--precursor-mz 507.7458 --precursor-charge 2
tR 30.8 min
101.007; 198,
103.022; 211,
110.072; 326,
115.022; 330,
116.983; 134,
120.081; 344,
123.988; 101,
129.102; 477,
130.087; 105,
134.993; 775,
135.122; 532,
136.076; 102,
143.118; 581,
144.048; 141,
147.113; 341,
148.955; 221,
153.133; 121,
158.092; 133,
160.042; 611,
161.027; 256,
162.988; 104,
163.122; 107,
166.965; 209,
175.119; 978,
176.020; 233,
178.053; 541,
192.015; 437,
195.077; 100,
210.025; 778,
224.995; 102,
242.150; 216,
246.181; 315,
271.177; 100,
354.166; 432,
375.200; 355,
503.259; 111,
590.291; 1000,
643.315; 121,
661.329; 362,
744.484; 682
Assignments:
y1 175.119
y3 375.200
y4 503.259
y5 590.291
y6 661.329
b3 354.166
y1-NH3 158.092
y6-H2O 643.315
Proposed peptide: [Gln->pyro-Glu]-QELASQAER [0.99]
Calculated mass: 1013.4778 Da | Precursor mass error: -0.7 ppm | From protein: Nuclear mitotic apparatus protein 1 (Numa1, E9Q7G0) | Position in protein: 1309-1317 | Neutral mass: 1013.477 Da | Order not fixed by the main ion series: Q1-L3, A7-E8

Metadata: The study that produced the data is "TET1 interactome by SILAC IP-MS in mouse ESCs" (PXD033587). The specimen is from Mus musculus. Experimental condition: material: embryonic stem cells; silac mix: Tet1 FLAG IP (light) vs empty vector IP (heavy). Digest: trypsin. Fragmentation: HCD; instrument: LTQ Orbitrap Velos.